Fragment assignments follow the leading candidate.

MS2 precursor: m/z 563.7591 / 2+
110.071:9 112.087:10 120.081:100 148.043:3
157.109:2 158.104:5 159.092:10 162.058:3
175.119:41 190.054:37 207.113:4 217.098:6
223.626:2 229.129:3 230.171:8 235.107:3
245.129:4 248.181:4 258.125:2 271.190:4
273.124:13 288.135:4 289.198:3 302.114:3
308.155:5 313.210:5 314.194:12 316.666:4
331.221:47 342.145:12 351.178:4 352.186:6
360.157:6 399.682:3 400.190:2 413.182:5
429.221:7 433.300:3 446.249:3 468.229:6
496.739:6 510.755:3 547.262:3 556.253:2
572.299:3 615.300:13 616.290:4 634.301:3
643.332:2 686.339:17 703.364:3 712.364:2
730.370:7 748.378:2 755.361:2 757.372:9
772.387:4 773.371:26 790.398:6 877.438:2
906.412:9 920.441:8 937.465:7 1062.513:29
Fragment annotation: {"175.119": "y1 +R", "331.221": "y2 +R", "446.249": "y3 +D", "316.666": "y4++ +W", "703.364": "y5 +A", "352.186": "y5++", "790.398": "y6 +S", "937.465": "y7 +F", "190.054": "b1 +[Acetyl]-M[Oxidation]", "157.109": "y1-H2O", "313.210": "y2-H2O", "314.194": "y2-NH3", "429.221": "y3-NH3", "615.300": "y4-NH3", "308.155": "y4-NH3++", "686.339": "y5-NH3", "772.387": "y6-H2O", "773.371": "y6-NH3", "920.441": "y7-NH3", "273.124": "b2-CH4SO", "360.157": "b3-CH4SO", "162.058": "a1", "207.113": "int FS-CO", "217.098": "int FS-H2O", "235.107": "int FS", "258.125": "int AW", "302.114": "int WD", "112.087": "imm(R-NH3)", "120.081": "imm(F)", "159.092": "imm(W)"}
Best candidate: [Acetyl]-M[Oxidation]FSAWDRR
Confidence: very high, 99%
PTMs: acetylation on the N-terminus and oxidation on M1
Formula: C49H71N15O14S
Theoretical neutral mass: 1125.5026 Da
Mass error: +1.0 ppm
Protein match: CKLF-like MARVEL transmembrane domain-containing protein 5 (Cmtm5, Q9D6G9)
Position in protein: 1-8
Organism: Mus musculus
Residues the ladder does not order: none

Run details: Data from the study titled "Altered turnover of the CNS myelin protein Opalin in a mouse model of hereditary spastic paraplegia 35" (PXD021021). Derived from Mus musculus. Experimental condition: material: brain myelin; mixed conditions: wild type and FA2H knockout at 6, 13 and 17 months. The digestion used trypsin. Data were collected on LTQ Orbitrap Velos. Note that fragments of known charge are reported as if singly charged.